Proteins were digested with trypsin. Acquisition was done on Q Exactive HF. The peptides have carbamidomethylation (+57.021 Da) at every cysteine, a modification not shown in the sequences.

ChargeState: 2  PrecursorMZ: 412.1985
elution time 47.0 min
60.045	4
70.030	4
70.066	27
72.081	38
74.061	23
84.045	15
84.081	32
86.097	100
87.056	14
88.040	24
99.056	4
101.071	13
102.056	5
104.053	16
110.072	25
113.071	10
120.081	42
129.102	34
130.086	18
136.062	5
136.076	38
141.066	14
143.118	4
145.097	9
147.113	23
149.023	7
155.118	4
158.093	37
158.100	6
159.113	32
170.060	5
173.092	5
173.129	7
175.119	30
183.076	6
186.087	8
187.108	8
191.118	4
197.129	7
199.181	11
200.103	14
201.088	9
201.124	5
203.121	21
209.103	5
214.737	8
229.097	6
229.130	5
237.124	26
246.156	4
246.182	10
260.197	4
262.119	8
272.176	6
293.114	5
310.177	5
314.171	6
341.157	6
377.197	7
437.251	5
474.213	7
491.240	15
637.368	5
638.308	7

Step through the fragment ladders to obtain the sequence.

The precursor is at m/z 412.1985, its charge is 2+, and its neutral mass is 822.382 Da.

y ions: C-terminus first, starting mass water plus a proton (19.018):
y1 175.119: +156.101 = R
y2 246.156: +71.037 = A
y3 377.197: +131.041 = M
y4 491.240: +114.043 = N
y5 638.308: +147.068 = F
Last y ion to MH+: 185.08 = tentatively A + N, or G + Q, order unknown

Result: [gap 185.08]FNMAR, incomplete where a mass is shown.

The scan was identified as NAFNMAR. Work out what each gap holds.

- NA: calculated 185.080, observed 185.08
Total: 822.381 Da calculated, 822.382 Da from the precursor.

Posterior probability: 0.99
Matched peaks: {"a1+": 87.056, "M immonium": 104.053, "F immonium": 120.081, "a2+": 158.093, "y1+": 175.119, "b2+": 186.087, "y2-NH3+": 229.130, "y2+": 246.156, "y3+": 377.197, "y4-NH3+": 474.213, "y4+": 491.240, "y5+": 638.308}